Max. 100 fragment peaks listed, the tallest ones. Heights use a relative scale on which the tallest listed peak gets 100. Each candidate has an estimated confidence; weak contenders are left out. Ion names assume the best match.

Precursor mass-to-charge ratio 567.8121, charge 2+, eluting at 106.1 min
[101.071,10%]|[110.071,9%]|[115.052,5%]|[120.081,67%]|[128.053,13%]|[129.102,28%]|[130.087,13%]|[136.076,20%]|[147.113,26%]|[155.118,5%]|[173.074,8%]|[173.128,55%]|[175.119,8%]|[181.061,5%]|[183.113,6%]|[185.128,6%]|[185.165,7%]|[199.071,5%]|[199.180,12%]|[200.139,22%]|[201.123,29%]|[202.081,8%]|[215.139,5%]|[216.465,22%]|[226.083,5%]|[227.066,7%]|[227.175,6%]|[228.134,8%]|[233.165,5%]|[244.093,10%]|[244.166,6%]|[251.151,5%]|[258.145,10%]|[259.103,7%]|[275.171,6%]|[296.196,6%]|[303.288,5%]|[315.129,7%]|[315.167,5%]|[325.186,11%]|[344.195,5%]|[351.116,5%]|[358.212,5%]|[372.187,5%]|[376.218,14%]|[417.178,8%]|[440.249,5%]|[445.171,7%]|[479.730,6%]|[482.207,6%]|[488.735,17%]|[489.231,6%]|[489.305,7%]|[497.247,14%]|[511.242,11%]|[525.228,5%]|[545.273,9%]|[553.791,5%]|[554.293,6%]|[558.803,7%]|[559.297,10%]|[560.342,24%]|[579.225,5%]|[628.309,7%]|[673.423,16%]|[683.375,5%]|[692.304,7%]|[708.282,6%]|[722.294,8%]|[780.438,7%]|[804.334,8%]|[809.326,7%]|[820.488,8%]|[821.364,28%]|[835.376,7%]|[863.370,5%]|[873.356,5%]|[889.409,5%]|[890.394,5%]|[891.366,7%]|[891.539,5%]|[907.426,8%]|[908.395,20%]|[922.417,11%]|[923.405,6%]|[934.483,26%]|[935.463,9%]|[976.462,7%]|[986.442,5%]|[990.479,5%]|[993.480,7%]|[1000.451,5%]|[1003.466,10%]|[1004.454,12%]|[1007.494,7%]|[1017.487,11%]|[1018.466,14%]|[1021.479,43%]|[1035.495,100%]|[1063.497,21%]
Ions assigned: y1 147.113, y2 275.171, y3 376.218, y4 489.305, y5 560.342, y6 673.423, y7 820.488, b2 244.093, b3 315.129, y1-H2O 129.102, y1-NH3 130.087, y2-NH3 258.145, y3-H2O 358.212, b2-H2O 226.083, b2-NH3 227.066, b4-NH3 445.171, b6-H2O 628.309, a1 101.071, parent-H2O(2+) 558.803, parent-NH3(2+) 559.297, imm. F 120.081
Possible identities:
1. QDAFLALTQK (high, 99%)
Molecular formula: C51H83N13O16; Precursor mass error: +1.4 ppm; Explained intensity: 25%; Source protein: Leucine--tRNA ligase, mitochondrial (LARS2, Q15031); Position in protein: 420-429; Neutral mass: 1133.610 Da; Order taken from the database: Q1-D2

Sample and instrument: Organism: Homo sapiens. Recorded for this sample: material: brain tissue; clinical group: idiopathic Parkinson's disease. Digestion protease: trypsin. MS/MS on Q Exactive HF, fragmentation by HCD.